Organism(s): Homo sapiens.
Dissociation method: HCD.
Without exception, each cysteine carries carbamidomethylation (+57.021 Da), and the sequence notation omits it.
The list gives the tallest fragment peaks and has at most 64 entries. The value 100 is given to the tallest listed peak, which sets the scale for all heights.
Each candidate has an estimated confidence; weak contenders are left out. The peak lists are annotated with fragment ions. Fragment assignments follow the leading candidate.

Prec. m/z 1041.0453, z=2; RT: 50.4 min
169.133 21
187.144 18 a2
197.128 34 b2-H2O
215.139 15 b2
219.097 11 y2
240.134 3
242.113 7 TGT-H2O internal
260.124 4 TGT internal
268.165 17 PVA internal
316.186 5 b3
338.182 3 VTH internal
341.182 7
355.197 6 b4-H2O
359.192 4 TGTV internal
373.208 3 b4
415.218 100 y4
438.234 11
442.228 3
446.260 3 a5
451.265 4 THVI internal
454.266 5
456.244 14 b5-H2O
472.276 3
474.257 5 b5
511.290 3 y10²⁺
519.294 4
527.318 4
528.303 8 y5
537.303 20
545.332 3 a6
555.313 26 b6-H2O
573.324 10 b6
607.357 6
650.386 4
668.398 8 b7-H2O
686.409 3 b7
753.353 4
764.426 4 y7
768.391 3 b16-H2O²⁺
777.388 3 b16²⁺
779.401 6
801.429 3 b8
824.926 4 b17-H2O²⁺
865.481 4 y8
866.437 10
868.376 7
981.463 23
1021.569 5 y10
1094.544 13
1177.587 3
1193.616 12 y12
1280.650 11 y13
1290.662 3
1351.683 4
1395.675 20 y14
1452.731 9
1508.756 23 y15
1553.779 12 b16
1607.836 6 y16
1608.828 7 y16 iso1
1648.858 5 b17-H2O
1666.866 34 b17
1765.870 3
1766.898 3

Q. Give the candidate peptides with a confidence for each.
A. TLTGTVIDSGDGVTHVIPVAE
Assignment confidence: 99%
Competing matches: nothing close

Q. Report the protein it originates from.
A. Actin-related protein 3 (ACTR3, P61158), residues 162 to 182.

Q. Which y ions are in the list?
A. y2, y4, y5, y7, y8, y10, y12, y13, y14, y15 and y16.